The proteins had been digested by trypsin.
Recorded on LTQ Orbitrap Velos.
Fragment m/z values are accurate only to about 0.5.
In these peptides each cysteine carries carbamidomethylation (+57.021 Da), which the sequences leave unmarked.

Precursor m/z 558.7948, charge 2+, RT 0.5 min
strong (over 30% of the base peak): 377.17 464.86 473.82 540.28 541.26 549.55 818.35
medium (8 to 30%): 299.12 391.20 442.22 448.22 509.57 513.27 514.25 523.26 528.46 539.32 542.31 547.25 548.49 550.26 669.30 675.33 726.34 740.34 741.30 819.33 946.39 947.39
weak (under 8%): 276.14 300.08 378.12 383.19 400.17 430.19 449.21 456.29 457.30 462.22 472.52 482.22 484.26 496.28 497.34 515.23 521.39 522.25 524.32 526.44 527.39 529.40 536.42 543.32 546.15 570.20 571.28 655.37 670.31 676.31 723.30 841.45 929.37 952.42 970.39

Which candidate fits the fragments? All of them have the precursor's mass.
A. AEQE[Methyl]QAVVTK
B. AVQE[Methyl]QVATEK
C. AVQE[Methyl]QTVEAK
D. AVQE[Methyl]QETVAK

Answer B: AVQE[Methyl]QVATEK. Matched b and y ions by option: 3 for A, 16 for B, 10 for C and 10 for D.

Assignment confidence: 90%
Matched peaks: 276.14 y2, 299.12 b3, 377.17 y3, 378.12 y3 iso1, 430.19 y4-18, 442.22 b4, 448.22 y4, 449.21 y4 iso1, 464.86 y8-18^2, 473.82 y8^2, 523.26 y9^2, 547.25 y5, 549.55 precursor-18^2, 570.20 b5, 669.30 b6, 670.31 b6 iso1, 675.33 y6, 676.31 y6 iso1, 723.30 b7-17, 740.34 b7, 741.30 b7 iso1, 818.35 y7, 819.33 y7 iso1, 841.45 b8, 929.37 y8-17, 946.39 y8, 947.39 y8 iso1, 952.42 b9-18, 970.39 b9